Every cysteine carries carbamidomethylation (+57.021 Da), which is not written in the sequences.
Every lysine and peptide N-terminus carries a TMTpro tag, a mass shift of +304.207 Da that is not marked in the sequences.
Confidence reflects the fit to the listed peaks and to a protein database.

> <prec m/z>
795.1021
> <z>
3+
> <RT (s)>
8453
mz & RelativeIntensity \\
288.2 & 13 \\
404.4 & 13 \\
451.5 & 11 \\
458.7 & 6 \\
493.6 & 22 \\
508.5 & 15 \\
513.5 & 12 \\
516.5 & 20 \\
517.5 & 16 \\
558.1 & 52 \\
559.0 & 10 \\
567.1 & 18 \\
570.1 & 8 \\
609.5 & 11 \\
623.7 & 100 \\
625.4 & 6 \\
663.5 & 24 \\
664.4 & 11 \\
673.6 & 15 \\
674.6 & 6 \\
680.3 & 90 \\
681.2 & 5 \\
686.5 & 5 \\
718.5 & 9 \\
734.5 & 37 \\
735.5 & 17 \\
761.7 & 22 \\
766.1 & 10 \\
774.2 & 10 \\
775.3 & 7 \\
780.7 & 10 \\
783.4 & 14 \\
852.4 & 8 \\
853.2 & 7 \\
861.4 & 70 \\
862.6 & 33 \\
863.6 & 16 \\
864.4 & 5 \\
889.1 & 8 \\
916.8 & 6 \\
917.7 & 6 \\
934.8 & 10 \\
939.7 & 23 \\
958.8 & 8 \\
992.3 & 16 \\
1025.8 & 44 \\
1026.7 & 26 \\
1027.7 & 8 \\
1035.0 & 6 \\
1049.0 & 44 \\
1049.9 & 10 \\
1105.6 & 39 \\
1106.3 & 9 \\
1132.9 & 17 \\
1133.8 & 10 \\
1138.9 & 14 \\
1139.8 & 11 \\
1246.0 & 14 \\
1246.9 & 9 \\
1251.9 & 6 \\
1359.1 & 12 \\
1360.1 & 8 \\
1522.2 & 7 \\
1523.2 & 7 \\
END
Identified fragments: 288.2: y2+ +IR, 516.5: y4+ +DI, 663.5: y5+ +M[Oxidation], 734.5: y6+ +A, 862.6: y7+ +Q, 1025.8: y8+ +Y, 513.5: y8++, 570.1: y9++ +L, 1251.9: y10+ +I, 404.4: b1+ +V, 673.6: b4+ +LGV, 916.8: b6+ +DQ, 1132.9: b8+ +SE, 567.1: b8++, 1246.0: b9+ +I, 623.7: b9++, 1359.1: b10+ +L, 680.3: b10++, 1522.2: b11+ +Y, 761.7: b11++, 861.4: b13++ +QA, 934.8: b14++ +M[Oxidation], 992.3: b15++ +D, 1049.0: b16++ +I, 1105.6: b17++ +I, 852.4: b13-H2O++, 664.4: y5+ iso1, 674.6: b4+ iso1, 735.5: y6+ iso1, 863.6: y7+ iso1, 1026.7: y8+ iso1, 1133.8: b8+ iso1, 1246.9: b9+ iso1, 1360.1: b10+ iso1, 1523.2: b11+ iso1
Possible peptides:
1. VLGVDQSEILYQAM[Oxidation]DIIR - 99%
Mods: oxidation on M14
Monoisotopic mass: 2382.2789 Da
Error: +2.3 ppm
Backbone bonds with an ion: 13 of 17
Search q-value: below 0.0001
Protein match: Protein arginine N-methyltransferase 3 (PRMT3, O60678)
Protein's organism: Homo sapiens
Precursor neutral mass: 2382.284 Da
Stretches of unproven order: L2-V4, D5-Q6, S7-E8

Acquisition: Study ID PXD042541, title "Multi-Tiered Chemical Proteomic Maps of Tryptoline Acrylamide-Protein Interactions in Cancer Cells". The specimen is from Homo sapiens. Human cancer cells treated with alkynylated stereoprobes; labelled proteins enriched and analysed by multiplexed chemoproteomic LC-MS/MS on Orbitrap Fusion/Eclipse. Protease used: trypsin. The spectra were recorded with CID fragmentation. Fragment masses are of low resolution, good to about 0.5 m/z.